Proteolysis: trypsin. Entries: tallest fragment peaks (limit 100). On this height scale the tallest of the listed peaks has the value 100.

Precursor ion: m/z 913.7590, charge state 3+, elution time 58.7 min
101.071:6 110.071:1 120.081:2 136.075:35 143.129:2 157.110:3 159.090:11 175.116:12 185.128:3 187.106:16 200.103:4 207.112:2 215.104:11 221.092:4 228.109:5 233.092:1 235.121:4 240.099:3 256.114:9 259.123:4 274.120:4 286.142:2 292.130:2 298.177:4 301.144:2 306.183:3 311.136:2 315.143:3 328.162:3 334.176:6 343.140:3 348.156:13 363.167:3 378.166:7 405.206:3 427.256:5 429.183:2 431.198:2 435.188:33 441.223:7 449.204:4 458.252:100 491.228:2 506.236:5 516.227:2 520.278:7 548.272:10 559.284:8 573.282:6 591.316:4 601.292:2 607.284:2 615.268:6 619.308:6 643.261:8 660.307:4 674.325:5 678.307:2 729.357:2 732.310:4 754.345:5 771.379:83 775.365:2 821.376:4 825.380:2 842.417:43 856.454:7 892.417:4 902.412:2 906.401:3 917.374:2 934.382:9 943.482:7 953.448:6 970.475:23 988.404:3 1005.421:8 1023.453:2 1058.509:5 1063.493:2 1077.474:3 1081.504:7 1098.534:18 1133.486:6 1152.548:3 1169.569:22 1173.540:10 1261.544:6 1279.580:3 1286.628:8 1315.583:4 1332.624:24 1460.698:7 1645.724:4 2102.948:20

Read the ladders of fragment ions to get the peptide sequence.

The precursor's neutral mass is 2738.255 Da, given m/z 913.7590 and charge 3+.

y series read C-terminus first; origin at water plus a proton (19.018):
y1 175.116: +156.098 = R
y3 458.252: +283.136 = possibly P + W
y4 573.282: +115.030 = D
y5 674.325: +101.043 = T
y6 771.379: +97.054 = P
y7 842.417: +71.038 = A
y8 970.475: +128.058 = Q
y9 1098.534: +128.059 = Q
y10 1169.569: +71.035 = A
y11 1332.624: +163.055 = Y
y12 1460.698: +128.074 = Q
The gap from the last y ion to the whole peptide (MH+) is 1278.56, which corresponds to a gap that this step does not resolve

Start at 1.007 (a proton) and follow the b series from the N-terminus:
b2 215.104: +214.097 = possibly D + V
b3 378.166: +163.062 = Y
b4 435.188: +57.022 = G
b5 548.272: +113.084 = L/I
b6 619.308: +71.036 = A
b 821.376: +202.068 = possibly A + M, or C + V, or D + S
b 892.417: +71.041 = A
b 1279.580: +387.163 = a gap that this step does not resolve

That gives [214.097]YGLA[202.068]A[387.163]QYAQQAPTD[283.136]R; these steps do not settle the rest. Leu and Ile weigh the same, so both are written L.

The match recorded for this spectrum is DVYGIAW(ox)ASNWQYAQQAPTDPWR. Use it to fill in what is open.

DV accounts for the 214.097 gap (calc. 214.095).
W(ox) accounts for the 202.068 gap (calc. 202.074).
SNW accounts for the 387.163 gap (calc. 387.154).
PW accounts for the 283.136 gap (calc. 283.132).
The whole peptide comes to 2738.251 Da, against 2738.255 measured.

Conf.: 85%
Ions assigned: 101.071 = imm(Q), 136.075 = imm(Y), 157.110 = y1-H2O, 159.090 = imm(W), 175.116 = y1, 185.128 = IA internal, 187.106 = a2, 200.103 = AQ internal, 215.104 = b2, 221.092 = YG internal, 274.120 = AW(ox) internal, 292.130 = QY internal, 315.143 = WQ internal, 328.162 = AQQ internal, 334.176 = YGI internal, 363.167 = QYA internal, 378.166 = b3, 435.188 = b4, 441.223 = y3-NH3, 458.252 = y3, 491.228 = QYAQ internal, 520.278 = a5, 548.272 = b5, 573.282 = y4, 591.316 = a6, 601.292 = b6-H2O, 619.308 = b6, 674.325 = y5, 754.345 = y6-NH3, 771.379 = y6, 821.376 = b7, 825.380 = y7-NH3, 842.417 = y7, 892.417 = b8, 953.448 = y8-NH3, 970.475 = y8, 1081.504 = y9-NH3, 1098.534 = y9, 1152.548 = y10-NH3, 1169.569 = y10, 1279.580 = b11, 1332.624 = y11, 1460.698 = y12, 2102.948 = y17-H2O